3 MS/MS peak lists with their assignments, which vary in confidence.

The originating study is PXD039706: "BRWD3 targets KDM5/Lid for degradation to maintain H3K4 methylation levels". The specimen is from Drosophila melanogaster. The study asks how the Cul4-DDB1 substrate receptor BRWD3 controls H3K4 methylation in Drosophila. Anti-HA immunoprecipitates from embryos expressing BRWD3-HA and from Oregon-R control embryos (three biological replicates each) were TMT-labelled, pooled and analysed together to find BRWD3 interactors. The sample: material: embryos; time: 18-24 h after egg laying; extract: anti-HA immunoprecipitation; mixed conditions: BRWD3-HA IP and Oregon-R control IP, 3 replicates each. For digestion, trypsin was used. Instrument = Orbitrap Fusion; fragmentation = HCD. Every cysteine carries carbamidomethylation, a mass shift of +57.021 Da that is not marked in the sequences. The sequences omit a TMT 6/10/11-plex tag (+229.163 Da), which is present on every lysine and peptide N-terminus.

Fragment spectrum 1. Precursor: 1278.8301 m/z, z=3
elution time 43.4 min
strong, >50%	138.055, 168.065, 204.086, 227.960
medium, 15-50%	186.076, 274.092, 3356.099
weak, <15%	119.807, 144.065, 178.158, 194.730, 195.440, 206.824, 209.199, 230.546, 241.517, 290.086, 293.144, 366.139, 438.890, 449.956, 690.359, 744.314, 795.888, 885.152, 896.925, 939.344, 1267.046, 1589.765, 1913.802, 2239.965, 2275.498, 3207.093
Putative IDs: unknown

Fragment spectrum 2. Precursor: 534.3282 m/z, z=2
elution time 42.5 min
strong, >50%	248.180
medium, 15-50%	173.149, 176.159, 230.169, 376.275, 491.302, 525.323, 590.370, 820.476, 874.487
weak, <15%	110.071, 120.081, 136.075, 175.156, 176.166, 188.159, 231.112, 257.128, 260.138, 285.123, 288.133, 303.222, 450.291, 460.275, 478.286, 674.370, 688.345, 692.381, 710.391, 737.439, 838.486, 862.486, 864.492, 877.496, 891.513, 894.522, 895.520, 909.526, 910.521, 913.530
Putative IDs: unknown

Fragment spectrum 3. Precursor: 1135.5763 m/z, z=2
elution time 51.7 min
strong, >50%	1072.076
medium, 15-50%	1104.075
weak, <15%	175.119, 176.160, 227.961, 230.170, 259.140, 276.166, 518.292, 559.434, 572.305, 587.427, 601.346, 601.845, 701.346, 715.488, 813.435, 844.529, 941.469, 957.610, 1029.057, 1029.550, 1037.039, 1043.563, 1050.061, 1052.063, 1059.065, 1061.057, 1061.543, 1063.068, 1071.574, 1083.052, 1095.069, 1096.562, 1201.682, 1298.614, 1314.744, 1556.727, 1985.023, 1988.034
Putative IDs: {"KQELEDM(ox)M(ox)QELETR": "near certain"}
Matched peaks: 276.166: y2 | 230.170: cleaved tag | 1201.682: b6 | 175.119: y1 | 587.427: b1 | 844.529: b3 | 715.488: b2 | 518.292: y4 | 559.434: a1 | 957.610: b4 | 259.140: y2-NH3